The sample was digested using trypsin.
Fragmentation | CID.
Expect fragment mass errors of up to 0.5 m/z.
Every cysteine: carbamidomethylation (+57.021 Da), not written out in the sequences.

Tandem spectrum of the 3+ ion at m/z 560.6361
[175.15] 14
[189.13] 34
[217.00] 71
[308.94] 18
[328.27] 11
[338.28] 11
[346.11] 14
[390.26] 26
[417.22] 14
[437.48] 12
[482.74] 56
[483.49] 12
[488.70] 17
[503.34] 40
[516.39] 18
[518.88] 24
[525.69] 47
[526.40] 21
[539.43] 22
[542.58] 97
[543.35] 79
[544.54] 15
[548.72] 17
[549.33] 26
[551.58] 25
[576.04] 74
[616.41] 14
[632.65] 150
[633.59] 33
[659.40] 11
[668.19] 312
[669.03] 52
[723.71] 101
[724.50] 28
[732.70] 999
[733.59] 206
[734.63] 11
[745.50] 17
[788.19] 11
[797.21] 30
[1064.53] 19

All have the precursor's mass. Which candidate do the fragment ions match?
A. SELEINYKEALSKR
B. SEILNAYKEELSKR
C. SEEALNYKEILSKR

C
Number of matched b and y ions: 6 for A, 8 for B and 17 for C.

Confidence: 99%
Identified fragments:
y3: 390.26
y4: 503.34
y8++: 518.88
y9++: 576.04
y10++: 632.65
y11++: 668.19
y12++: 732.70
y13++: 797.21
b2: 217.00
b9: 1064.53
y12-H2O++: 723.71
a2: 189.13